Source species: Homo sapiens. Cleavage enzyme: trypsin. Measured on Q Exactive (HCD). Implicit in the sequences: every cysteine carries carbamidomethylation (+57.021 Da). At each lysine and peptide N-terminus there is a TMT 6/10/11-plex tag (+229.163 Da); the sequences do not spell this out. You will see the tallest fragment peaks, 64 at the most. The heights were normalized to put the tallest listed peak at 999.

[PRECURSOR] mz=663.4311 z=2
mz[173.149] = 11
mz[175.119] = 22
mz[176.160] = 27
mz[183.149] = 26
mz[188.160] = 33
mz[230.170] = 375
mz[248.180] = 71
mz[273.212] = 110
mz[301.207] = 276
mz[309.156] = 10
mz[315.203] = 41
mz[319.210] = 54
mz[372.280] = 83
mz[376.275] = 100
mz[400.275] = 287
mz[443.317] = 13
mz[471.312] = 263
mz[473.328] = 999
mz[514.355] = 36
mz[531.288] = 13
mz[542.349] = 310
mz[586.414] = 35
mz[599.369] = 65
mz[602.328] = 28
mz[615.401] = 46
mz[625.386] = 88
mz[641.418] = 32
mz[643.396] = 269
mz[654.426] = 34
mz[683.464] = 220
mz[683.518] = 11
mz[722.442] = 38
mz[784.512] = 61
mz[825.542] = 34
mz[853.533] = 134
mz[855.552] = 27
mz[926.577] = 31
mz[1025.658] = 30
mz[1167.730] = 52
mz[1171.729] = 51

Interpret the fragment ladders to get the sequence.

The precursor sits at m/z 663.4311 with charge 2+, so the neutral mass is 1324.848 Da.

y ions read from the C-terminal end; the starting point is water plus a proton (19.018):
y1 376.275: +357.257 = K(+229.16)
y2 473.328: +97.053 = P
y3 586.414: +113.086 = L/I
y4 683.464: +97.050 = P
y5 784.512: +101.048 = T
y6 855.552: +71.040 = A
y7 926.577: +71.025 = A
y8 1025.658: +99.081 = V
What remains between the final y ion and the whole peptide (MH+)? 300.20 = A with the terminal +229.16

The b ions, taken from the N-terminus, build up from a proton (1.007):
b1 301.207: +300.200 = A with the terminal +229.16
b2 400.275: +99.068 = V
b3 471.312: +71.037 = A
b4 542.349: +71.037 = A
b5 643.396: +101.047 = T
b7 853.533: +210.137 = possibly L/I + P
Last b ion to whole peptide (MH+, less water): 454.31 = possibly K(+229.16) + P

So the match is AVAATPIPK, and its mass works out to 1324.848 Da. Note that the steps do not separate L from I.

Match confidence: almost certain, 99%
Ion assignments: 473.328 y2 | 230.170 intact tag | 542.349 b4 | 400.275 b2 | 301.207 b1 | 643.396 b5 | 471.312 b3 | 683.464 y4 | 853.533 b7 | 273.212 a1 | 376.275 y1 | 625.386 b5-H2O | 372.280 a2 | 784.512 y5 | 615.401 a5 | 722.442 b6-H2O | 514.355 a4 | 586.414 y3 | 654.426 precursor-H2O++ | 825.542 a7 | 926.577 y7 | 1025.658 y8 | 855.552 y6 | 443.317 a3